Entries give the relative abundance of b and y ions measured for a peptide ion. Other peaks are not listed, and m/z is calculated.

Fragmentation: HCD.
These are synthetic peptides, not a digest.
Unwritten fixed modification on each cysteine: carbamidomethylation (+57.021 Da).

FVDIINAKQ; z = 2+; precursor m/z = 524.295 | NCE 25
(147.076, 70) = y1; (247.144, 350) = b2;
(275.171, 60) = y2; (346.208, 30) = y3;
(362.171, 240) = b3; (450.761, 20) = y8^2;
(460.251, 150) = y4; (475.255, 80) = b4;
(573.336, 260) = y5; (588.339, 20) = b5;
(686.420, 110) = y6; (773.419, 30) = b7;
(801.446, 999) = y7; (900.515, 70) = y8;
(901.514, 40) = b8

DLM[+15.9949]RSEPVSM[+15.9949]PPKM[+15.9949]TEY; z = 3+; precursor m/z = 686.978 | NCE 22
(182.081, 617) = y1; (229.118, 11) = b2;
(311.124, 32) = y2; (374.668, 32) = b6^2;
(412.171, 11) = y3; (423.195, 202) = b7^2;
(441.207, 404) = y7^2; (472.729, 170) = b8^2;
(514.725, 106) = y8^2; (516.245, 159) = b9^2;
(558.241, 138) = y9^2; (589.763, 223) = b10^2;
(619.287, 11) = b5; (638.289, 32) = b11^2;
(656.302, 96) = y11^2; (748.329, 244) = b6;
(784.355, 74) = y6; (824.381, 64) = b14^2;
(845.382, 11) = b7; (874.904, 213) = b15^2;
(881.407, 723) = y7; (915.907, 21) = y15^2;
(939.426, 999) = b16^2; (944.451, 361) = b8;
(1028.443, 32) = y8; (1031.483, 74) = b9;
(1115.475, 74) = y9; (1178.518, 149) = b10

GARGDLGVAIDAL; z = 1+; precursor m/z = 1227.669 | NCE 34
(129.066, 20) = b2; (285.167, 80) = b3;
(457.215, 440) = b5; (570.299, 60) = b6;
(627.321, 30) = b7; (658.377, 40) = y7;
(726.389, 50) = b8; (797.426, 70) = b9;
(910.510, 40) = b10; (1025.537, 999) = b11

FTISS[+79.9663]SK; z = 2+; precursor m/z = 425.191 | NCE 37
(147.113, 999) = y1; (234.145, 729) = y2;
(249.123, 310) = b2; (601.259, 80) = y5

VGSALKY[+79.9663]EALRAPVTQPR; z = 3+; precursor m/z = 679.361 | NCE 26
(157.097, 45) = b2; (175.119, 149) = y1;
(272.172, 45) = y2; (315.166, 89) = b4;
(428.250, 164) = b5; (462.772, 283) = y8^2;
(519.314, 164) = y9^2; (554.833, 418) = y10^2;
(619.354, 60) = y11^2; (634.824, 537) = b11^2;
(670.342, 835) = b12^2; (697.399, 373) = y6;
(740.869, 805) = y12^2; (768.436, 358) = y7;
(804.917, 999) = y13^2; (861.459, 686) = y14^2;
(882.956, 75) = b16^2; (928.418, 60) = b8;
(940.493, 149) = y16^2; (969.004, 149) = y17^2

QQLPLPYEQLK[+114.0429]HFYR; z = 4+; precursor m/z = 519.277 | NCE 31
(175.119, 50) = y1; (257.124, 70) = b2;
(311.658, 10) = y4^2; (338.182, 40) = y2;
(370.208, 210) = b3; (432.727, 30) = y5^2;
(467.261, 200) = b4; (485.251, 80) = y3;
(489.269, 50) = y6^2; (498.921, 539) = y10^3;
(553.299, 50) = y7^2; (568.967, 30) = y12^3;
(580.345, 160) = b5; (617.820, 230) = y8^2;
(622.310, 150) = y4; (699.352, 360) = y9^2;
(747.878, 999) = y10^2; (804.420, 20) = y11^2;
(852.946, 20) = y12^2; (864.448, 90) = y5;
(977.532, 50) = y6; (1105.590, 40) = y7;
(1234.633, 30) = y8

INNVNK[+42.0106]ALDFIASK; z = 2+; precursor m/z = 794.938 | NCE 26
(147.113, 60) = y1; (228.134, 290) = b2;
(234.145, 190) = y2; (305.182, 360) = y3;
(342.177, 450) = b3; (418.266, 120) = y4;
(441.246, 200) = b4; (555.289, 90) = b5;
(565.334, 180) = y5; (574.819, 80) = y10^2;
(624.353, 30) = y11^2; (680.361, 280) = y6;
(681.375, 200) = y12^2; (725.394, 130) = b6;
(738.396, 150) = y13^2; (793.445, 300) = y7;
(796.431, 60) = b7; (864.483, 649) = y8;
(909.515, 30) = b8; (1024.542, 40) = b9;
(1034.588, 310) = y9; (1148.631, 999) = y10;
(1171.611, 50) = b10; (1247.699, 200) = y11;
(1284.695, 40) = b11; (1361.742, 180) = y12;
(1475.785, 20) = y13

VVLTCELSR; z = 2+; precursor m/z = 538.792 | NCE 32
(175.119, 50) = y1; (199.144, 490) = b2;
(262.151, 50) = y2; (312.228, 40) = b3;
(332.658, 50) = y5^2; (375.235, 70) = y3;
(383.182, 60) = y6^2; (413.276, 10) = b4;
(439.724, 40) = y7^2; (504.278, 90) = y4;
(664.308, 340) = y5; (765.356, 619) = y6;
(878.440, 999) = y7; (977.508, 80) = y8

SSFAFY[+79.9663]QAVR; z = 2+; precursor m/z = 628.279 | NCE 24
(175.071, 80) = b2; (175.119, 140) = y1;
(274.187, 100) = y2; (322.140, 310) = b3;
(345.224, 70) = y3; (393.177, 300) = b4;
(432.194, 170) = y6^2; (467.713, 250) = y7^2;
(473.283, 130) = y4; (540.245, 60) = b5;
(541.247, 769) = y8^2; (584.763, 50) = y9^2;
(716.313, 529) = y5; (783.275, 20) = b6;
(863.381, 999) = y6; (911.333, 10) = b7;
(934.418, 749) = y7; (982.371, 30) = b8;
(1081.487, 110) = y8

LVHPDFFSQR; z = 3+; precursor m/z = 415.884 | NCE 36
(175.119, 380) = y1; (281.653, 30) = b5^2;
(303.178, 160) = y2; (350.219, 589) = b3;
(390.210, 999) = y3; (537.278, 240) = y4;
(562.298, 180) = b5; (684.346, 170) = y5;
(709.367, 40) = b6; (799.373, 60) = y6;
(896.426, 210) = y7